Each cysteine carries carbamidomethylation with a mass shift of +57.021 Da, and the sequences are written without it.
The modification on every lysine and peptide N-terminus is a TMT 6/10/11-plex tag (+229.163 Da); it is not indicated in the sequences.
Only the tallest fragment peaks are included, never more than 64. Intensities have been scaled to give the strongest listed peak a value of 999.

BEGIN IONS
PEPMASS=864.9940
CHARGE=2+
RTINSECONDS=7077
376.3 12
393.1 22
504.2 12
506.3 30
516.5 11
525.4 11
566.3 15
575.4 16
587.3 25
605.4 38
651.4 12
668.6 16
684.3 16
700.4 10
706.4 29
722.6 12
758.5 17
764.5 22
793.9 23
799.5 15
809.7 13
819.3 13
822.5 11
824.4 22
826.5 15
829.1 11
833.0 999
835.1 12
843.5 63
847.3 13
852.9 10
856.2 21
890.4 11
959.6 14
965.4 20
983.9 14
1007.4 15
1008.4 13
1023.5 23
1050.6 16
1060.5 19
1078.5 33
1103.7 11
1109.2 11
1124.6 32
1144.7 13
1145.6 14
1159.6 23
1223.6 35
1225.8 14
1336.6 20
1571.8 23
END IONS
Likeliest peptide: YIVTCVIM[+15.9949]QK
Match probability: 0.99
Other contenders: none close
PTMs: oxidation on M8
Monoisotopic mass: 1727.9720 Da
Error: +0.8 ppm
Cleavages seen: 7 of 9
Source protein: Dynein light chain Tctex-type 1 (DYNLT1, P63172)
Protein positions: 63-72
Species: Homo sapiens
Measured neutral mass: 1727.973 Da
Stretches of unproven order: C5-V6, M8-Q9
Fragment assignments: 376.3 [y1], 393.1 [b1], 506.3 [b2], 587.3 [b3-H2O], 605.4 [b3], 706.4 [b4], 764.5 [y4], 1023.5 [y6], 1078.5 [b7], 1124.6 [y7], 1223.6 [y8], 1336.6 [b9-NH3]

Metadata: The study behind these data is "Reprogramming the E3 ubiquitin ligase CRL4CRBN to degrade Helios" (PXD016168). Sample origin: Homo sapiens. Digested with trypsin. Instrument used: Orbitrap Fusion Lumos. Fragmentation used: CID. Fragment m/z values are accurate only to about 0.5.